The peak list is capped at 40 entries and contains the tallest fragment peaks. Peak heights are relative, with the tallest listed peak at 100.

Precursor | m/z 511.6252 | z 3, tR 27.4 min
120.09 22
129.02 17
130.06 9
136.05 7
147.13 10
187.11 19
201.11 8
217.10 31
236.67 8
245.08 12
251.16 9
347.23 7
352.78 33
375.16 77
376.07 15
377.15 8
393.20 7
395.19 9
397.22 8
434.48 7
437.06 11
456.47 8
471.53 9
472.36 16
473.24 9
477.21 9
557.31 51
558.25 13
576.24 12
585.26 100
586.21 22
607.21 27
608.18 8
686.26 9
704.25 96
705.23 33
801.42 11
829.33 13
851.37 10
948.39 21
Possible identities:
1) RFAPIPFPPLSYK [very high, 99%]
Calculated monoisotopic mass: 1531.8551 Da
Share of listed intensity explained: 73%
Bonds covered: 8 of 12
From protein: Pre-mRNA-processing-splicing factor 8 (Prp8, A1Z8U0)
Residues: 881-893
Organism: Drosophila melanogaster
Neutral mass: 1531.854 Da
Residues whose order the peaks leave open: R1-A3, P9-L10, S11-Y12
Labelled peaks:
120.09 22 imm. F
129.02 17 a1 or y1-H2O
130.06 9 ?
136.05 7 imm. Y
147.13 10 y1
187.11 19 ?
201.11 8 ?
217.10 31 ?
236.67 8 b4(2+)
245.08 12 ?
251.16 9 ?
347.23 7 a3
352.78 33 y6(2+)
375.16 77 b3
376.07 15 b3 13C
377.15 8 ?
393.20 7 ?
395.19 9 ?
397.22 8 y3
434.48 7 ?
437.06 11 ?
456.47 8 ?
471.53 9 ?
472.36 16 ?
473.24 9 ?
477.21 9 ?
557.31 51 a5
558.25 13 ?
576.24 12 ?
585.26 100 b5
586.21 22 b5 13C
607.21 27 y5
608.18 8 y5 13C
686.26 9 y6-H2O
704.25 96 y6
705.23 33 y6 13C
801.42 11 ?
829.33 13 b7
851.37 10 y7
948.39 21 y8

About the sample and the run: Species listed for the study: Drosophila melanogaster and Homo sapiens. The digest was prepared with trypsin. Instrument = Orbitrap Fusion. Fragment m/z values are accurate only to about 0.5.